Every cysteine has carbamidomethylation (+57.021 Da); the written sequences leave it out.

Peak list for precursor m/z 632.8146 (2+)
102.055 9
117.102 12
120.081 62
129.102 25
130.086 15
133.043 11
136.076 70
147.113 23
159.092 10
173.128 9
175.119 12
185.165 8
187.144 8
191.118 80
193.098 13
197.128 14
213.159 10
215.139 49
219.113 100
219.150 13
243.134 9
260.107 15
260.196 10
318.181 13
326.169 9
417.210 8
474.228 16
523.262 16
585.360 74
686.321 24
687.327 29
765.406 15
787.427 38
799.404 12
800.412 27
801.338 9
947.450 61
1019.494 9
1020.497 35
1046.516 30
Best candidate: AFVCSDPDLIK (confidence 0.99)
Calculated mass: 1263.6169 Da
Error: -1.8 ppm
Share of listed intensity explained: 54%
Cleavages seen: 5 of 10
Precursor neutral mass: 1263.615 Da
Assigned peaks:
102.055 9 [unknown]
117.102 12 [unknown]
120.081 62 [immonium F]
129.102 25 [y1-H2O]
130.086 15 [y1-NH3]
133.043 11 [immonium C(cam)]
136.076 70 [unknown]
147.113 23 [y1]
159.092 10 [unknown]
173.128 9 [unknown]
175.119 12 [unknown]
185.165 8 [unknown]
187.144 8 [unknown]
191.118 80 [a2]
193.098 13 [unknown]
197.128 14 [unknown]
213.159 10 [unknown]
215.139 49 [unknown]
219.113 100 [b2]
219.150 13 [unknown]
243.134 9 [unknown]
260.107 15 [internal-VC]
260.196 10 [y2]
318.181 13 [b3]
326.169 9 [internal-PDL]
417.210 8 [unknown]
474.228 16 [y8²⁺]
523.262 16 [unknown]
585.360 74 [y5]
686.321 24 [unknown]
687.327 29 [unknown]
765.406 15 [unknown]
787.427 38 [unknown]
799.404 12 [unknown]
800.412 27 [unknown]
801.338 9 [unknown]
947.450 61 [y8]
1019.494 9 [unknown]
1020.497 35 [unknown]
1046.516 30 [y9]

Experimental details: Proteolytic enzyme: trypsin.